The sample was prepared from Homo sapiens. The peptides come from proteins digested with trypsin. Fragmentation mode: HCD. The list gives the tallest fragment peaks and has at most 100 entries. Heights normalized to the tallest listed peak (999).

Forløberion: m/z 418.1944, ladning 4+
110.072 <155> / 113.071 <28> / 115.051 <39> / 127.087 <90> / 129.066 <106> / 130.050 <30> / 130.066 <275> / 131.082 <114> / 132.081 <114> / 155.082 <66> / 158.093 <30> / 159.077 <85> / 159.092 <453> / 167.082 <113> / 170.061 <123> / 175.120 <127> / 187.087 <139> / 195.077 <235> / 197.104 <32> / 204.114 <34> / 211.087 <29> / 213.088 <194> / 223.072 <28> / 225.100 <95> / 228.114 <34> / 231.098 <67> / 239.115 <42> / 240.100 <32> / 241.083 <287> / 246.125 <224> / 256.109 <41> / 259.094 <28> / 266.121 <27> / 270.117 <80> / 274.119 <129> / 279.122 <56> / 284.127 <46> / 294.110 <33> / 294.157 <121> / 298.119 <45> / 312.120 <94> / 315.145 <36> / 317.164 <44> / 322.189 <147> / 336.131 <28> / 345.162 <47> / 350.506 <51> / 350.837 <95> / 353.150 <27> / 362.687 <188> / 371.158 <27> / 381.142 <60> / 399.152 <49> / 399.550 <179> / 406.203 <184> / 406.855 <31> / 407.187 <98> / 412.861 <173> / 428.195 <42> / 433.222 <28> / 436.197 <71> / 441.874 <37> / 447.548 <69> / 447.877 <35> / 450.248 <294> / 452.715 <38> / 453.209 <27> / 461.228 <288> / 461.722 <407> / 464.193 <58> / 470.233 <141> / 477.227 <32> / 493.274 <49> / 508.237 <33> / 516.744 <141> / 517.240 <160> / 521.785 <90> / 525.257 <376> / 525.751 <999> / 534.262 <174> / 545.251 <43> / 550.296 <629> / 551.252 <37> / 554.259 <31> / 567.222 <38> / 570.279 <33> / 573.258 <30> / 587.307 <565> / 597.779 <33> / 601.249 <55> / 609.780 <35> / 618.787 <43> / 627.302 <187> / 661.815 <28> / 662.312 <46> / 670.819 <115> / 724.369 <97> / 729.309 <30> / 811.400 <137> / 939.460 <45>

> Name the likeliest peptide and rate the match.
EEASWQQSHHQFR 99%

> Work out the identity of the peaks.
y1 175.120
y2 322.189
y3 450.248
y4 587.307
y4^2 294.157
y5 724.369
y5^2 362.687
y6 811.400
y6^2 406.203
y7 939.460
y7^2 470.233
y8^2 534.262
y9^2 627.302
y10^2 670.819
y10^3 447.548
b2 259.094
y1-17 158.093
y3-17 433.222
y4-17 570.279
y7-18^2 461.228
y7-17^2 461.722
y8-18^2 525.257
y8-17^2 525.751
y9-17^2 618.787
y10-18^2 661.815
y10-17^2 662.312
b2-18 241.083
b3-18 312.120
b4-18 399.152
a2 231.098
AS-28 internal 131.082
AS internal 159.077
SH-28 internal 197.104
SH internal 225.100
SW-28 internal 246.125
SW-18 internal 256.109
SW internal 274.119
WQ internal 315.145
Imm-H 110.072
Imm-W 159.092

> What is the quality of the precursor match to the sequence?
The calculated m/z equals 418.1921; accordingly, the error equals +5.5 ppm.

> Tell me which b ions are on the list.
b2.